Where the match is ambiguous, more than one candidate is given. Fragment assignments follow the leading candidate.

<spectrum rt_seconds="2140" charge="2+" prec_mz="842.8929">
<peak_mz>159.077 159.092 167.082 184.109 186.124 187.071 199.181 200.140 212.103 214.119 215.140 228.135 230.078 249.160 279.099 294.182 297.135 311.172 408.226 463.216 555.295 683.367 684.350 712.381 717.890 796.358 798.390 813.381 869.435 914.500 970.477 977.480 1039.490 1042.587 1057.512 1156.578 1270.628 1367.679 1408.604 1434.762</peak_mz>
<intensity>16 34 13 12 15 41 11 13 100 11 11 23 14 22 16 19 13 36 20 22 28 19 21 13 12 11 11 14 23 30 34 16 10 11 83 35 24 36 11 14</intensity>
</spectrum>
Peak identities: int(PN) = 212.103 | y8 = 1057.512 | b2 = 187.071 | y11 = 1367.679 | int(PNV) = 311.172 | y9 = 1156.578 | Imm-W = 159.092 | y7 = 970.477 | y4 = 555.295 | y10 = 1270.628 | y6 = 869.435 | y11++ = 684.350 | y3 = 408.226 | y2 = 294.182 | a2 = 159.077 | int(NV-CO) = 186.124 | int(PN-CO) = 184.109 | int(NV) = 214.119
Assignment: GEMPNVSTWQFNFK 99%
Molecular formula: C77H109N19O22S
Calculated mass: 1683.7715 Da
Share of listed intensity explained: 64%
Bonds covered: 10 of 13
Measured neutral mass: 1683.771 Da
Residues the ladder does not order: G1-E2, W9-Q10, F13-K14
Another precursor seems to contribute: NNNDELIYDLNVNLMC[Carbamidomethyl]PSAHKPQIISNDK (4+, m/z 843.16): y4 = 463.216 | b7 = 813.381 | y8 = 914.500 | y9 = 1042.587

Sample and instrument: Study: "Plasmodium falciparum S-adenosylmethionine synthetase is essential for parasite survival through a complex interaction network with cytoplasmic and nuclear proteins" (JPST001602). Conditions of this sample: organism: Plasmodium falciparum; strain: NF54; extract: streptavidin pull-down of biotinylated proteins; method: nanoLC-MS/MS Orbitrap Exploris 480 DDA positive mode. Digestion: trypsin. Fragmented by HCD.